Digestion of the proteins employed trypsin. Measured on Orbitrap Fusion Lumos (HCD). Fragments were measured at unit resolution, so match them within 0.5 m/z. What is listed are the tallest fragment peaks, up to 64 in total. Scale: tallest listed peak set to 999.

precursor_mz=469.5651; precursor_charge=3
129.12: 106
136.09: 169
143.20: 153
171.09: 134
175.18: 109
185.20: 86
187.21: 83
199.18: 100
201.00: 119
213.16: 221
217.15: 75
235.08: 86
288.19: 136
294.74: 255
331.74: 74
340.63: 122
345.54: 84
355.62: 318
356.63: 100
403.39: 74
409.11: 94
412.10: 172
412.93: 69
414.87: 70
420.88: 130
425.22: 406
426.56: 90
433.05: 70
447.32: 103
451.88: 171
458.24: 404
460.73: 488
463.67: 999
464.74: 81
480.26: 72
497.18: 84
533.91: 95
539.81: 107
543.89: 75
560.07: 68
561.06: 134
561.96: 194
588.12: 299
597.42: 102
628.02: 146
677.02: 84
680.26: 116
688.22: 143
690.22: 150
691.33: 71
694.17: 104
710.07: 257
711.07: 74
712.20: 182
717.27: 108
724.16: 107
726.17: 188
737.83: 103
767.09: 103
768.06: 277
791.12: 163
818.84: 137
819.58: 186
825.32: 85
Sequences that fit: {"ERFEQEYHIR": "99%"}
Mods: none | Monoisotopic mass: 1405.6739 Da | Precursor mass error: -0.3 ppm | Cleavages seen: 6 of 9 | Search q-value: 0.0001 | Order not fixed by the main ion series: E1-F3, E4-Q5
Peak assignments: 175.18 -> y1 | 288.19 -> y2 | 425.22 -> y3 | 588.12 -> y4 | 294.74 -> y4 2+ | 717.27 -> y5 | 433.05 -> b3 | 217.15 -> b3 2+ | 690.22 -> b5 | 345.54 -> b5 2+ | 560.07 -> b8 2+ | 463.67 -> parent-H2O 3+ | 136.09 -> imm(Y) | 691.33 -> b5 isotope